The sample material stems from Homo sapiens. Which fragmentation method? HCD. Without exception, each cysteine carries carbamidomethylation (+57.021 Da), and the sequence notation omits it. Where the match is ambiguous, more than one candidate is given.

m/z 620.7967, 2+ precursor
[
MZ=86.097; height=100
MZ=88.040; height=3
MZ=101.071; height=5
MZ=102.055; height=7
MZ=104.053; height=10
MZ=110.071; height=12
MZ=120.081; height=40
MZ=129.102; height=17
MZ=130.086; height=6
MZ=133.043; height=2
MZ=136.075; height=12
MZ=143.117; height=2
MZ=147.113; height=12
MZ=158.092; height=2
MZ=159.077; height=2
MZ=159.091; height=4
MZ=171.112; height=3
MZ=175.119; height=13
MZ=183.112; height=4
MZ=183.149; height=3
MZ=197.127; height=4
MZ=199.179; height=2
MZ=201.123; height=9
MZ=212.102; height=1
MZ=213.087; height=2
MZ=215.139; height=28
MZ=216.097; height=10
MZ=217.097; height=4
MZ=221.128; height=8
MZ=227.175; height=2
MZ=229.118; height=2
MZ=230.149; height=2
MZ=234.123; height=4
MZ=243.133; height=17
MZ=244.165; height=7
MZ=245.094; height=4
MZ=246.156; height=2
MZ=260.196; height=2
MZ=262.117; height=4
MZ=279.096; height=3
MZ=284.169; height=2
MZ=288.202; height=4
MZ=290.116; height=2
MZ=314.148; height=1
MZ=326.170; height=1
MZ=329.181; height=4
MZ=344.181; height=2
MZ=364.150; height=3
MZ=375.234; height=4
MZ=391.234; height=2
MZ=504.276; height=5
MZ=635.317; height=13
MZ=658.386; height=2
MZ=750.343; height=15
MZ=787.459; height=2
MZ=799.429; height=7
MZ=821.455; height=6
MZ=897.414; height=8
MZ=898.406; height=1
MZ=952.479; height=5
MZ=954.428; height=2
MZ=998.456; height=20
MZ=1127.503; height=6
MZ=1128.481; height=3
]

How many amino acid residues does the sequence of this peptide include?
Its length is 10 residues.

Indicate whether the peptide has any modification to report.
No, none.

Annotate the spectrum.
m/z 175.119: y1
m/z 288.202: y2
m/z 375.234: y3
m/z 504.276: y4
m/z 635.317: y5
m/z 750.343: y6
m/z 897.414: y7
m/z 998.456: y8
m/z 1127.503: y9
m/z 243.133: b2
m/z 344.181: b3
m/z 158.092: y1-NH3
m/z 326.170: b3-H2O
m/z 215.139: a2
m/z 183.112: SL-H2O internal
m/z 201.123: SL internal
m/z 364.150: TFD internal
m/z 86.097: Imm-L/I
m/z 88.040: Imm-D
m/z 102.055: Imm-E
m/z 104.053: Imm-M
m/z 120.081: Imm-F

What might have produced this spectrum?
IETFDMESLR
Confidence: very strong